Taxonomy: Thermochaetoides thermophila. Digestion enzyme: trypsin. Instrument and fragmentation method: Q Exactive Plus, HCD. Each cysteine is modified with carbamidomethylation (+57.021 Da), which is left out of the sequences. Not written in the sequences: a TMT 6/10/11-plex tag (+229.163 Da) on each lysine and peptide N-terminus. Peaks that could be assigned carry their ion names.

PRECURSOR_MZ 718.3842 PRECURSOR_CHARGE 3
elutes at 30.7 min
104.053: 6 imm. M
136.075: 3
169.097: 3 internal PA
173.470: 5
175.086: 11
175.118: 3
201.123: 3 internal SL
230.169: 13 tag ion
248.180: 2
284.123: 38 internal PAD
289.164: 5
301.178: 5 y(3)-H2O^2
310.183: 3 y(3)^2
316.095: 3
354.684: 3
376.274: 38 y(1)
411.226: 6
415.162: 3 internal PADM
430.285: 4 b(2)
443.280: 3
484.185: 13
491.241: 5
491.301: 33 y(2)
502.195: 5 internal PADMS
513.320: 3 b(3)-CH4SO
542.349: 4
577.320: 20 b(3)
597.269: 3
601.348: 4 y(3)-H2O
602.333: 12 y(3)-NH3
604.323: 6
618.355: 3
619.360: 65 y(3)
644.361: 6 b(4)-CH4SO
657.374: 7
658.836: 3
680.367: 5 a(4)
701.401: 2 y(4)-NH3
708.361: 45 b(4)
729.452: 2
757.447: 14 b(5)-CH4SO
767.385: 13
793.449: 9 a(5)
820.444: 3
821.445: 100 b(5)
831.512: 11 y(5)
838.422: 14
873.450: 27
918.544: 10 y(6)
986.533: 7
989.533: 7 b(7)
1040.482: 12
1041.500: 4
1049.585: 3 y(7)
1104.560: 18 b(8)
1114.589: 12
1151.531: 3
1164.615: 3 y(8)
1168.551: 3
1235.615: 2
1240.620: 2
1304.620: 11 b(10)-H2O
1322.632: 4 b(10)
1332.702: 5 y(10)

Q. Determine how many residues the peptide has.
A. 15 amino acid residues.

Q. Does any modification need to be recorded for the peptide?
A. Yes, it carries oxidation on M3.

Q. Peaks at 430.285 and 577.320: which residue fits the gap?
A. With a residue mass of 147.035, methionine (M) with oxidation matches the gap of 147.035.

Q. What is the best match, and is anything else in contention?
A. SLM[Oxidation]MLPADMSLVQDK, 0.99